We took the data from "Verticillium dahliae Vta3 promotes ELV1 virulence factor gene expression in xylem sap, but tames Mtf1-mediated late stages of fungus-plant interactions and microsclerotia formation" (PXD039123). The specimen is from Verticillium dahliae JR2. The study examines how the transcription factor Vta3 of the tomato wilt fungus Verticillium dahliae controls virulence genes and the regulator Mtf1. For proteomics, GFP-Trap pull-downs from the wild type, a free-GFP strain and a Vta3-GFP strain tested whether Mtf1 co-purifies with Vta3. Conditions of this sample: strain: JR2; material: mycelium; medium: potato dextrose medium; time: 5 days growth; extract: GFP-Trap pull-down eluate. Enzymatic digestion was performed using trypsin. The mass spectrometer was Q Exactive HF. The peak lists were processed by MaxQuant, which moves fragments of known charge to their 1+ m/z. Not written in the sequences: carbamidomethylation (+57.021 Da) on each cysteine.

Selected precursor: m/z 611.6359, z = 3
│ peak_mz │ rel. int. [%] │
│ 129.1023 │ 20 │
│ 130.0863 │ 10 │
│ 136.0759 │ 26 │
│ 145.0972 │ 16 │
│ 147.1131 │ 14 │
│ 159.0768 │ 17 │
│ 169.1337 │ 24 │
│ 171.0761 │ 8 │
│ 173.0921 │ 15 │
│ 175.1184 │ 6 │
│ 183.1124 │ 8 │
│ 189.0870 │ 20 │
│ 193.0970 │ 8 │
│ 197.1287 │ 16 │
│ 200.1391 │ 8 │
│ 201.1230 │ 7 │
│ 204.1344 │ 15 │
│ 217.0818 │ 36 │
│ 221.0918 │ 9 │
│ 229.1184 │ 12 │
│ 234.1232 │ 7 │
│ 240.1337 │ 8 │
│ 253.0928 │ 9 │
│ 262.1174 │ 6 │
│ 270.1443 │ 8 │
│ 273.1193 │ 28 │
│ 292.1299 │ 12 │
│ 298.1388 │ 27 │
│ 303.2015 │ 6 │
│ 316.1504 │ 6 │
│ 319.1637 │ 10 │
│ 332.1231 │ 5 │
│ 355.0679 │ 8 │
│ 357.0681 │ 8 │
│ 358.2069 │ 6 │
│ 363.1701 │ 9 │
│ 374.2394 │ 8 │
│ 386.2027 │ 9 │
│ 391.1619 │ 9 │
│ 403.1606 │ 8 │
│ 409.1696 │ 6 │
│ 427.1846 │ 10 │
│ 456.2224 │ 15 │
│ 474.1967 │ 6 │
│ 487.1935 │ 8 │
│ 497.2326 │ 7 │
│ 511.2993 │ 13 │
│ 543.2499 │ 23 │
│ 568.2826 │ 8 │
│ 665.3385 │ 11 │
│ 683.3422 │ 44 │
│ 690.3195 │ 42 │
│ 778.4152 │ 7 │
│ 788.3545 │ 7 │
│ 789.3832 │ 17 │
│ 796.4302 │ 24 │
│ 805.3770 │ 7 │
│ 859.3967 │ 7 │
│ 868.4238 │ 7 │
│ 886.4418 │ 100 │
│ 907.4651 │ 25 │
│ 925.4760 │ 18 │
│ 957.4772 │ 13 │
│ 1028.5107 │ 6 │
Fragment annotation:
129.1023: y1-H2O
130.0863: y1-NH3
136.0759: Imm-Y
147.1131: y1
159.0768: b2
169.1337: internal PV-CO
193.0970: internal GY-CO
197.1287: internal PV
204.1344: y2
221.0918: internal GY
240.1337: internal AAP
253.0928: internal HD
273.1193: b3
292.1299: internal GYA
319.1637: y3
358.2069: a4
386.2027: b4
456.2224: y4
487.1935: internal FSHD
497.2326: b5-NH3
543.2499: y5
690.3195: y6
788.3545: b8-NH3
789.3832: y7
805.3770: b8
859.3967: b9-NH3
868.4238: y8-H2O
886.4418: y8
957.4772: y9
1028.5107: y10
Top hit: TGNLQGYAAAPVFSHDGK
Conf.: high, 99%
Elemental formula: C81H121N23O26